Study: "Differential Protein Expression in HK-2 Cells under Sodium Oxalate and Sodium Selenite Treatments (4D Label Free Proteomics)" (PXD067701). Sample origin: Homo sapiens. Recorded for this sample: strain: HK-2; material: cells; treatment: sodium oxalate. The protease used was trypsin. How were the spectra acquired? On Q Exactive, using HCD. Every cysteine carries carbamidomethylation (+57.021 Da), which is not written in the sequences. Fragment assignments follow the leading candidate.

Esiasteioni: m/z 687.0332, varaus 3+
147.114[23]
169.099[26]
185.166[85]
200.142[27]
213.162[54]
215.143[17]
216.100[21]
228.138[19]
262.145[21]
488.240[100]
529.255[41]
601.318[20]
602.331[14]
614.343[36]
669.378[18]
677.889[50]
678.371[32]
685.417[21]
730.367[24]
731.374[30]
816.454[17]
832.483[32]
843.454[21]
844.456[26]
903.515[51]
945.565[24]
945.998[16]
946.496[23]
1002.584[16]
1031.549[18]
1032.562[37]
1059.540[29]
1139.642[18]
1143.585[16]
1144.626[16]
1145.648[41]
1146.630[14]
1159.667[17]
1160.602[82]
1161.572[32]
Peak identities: 832.483 = y(8), 903.515 = y(9) +A, 1002.584 = y(10) +V, 1139.642 = y(11) +H, 945.998 = y(18) 2+, 169.099 = b(2) +PA, 529.255 = b(10) 2+, 946.496 = y(18) 2+ isotope
Candidate: PAMEGPHTVHVAFAGAPITR
Confidence: 0.90
Not ruled out: -
PTMs: none
Monoisotopic mass: 2058.0469 Da
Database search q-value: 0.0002
Protein: Filamin-C (FLNC, Q14315)
Residues: 442-461
Measured neutral mass: 2058.078 Da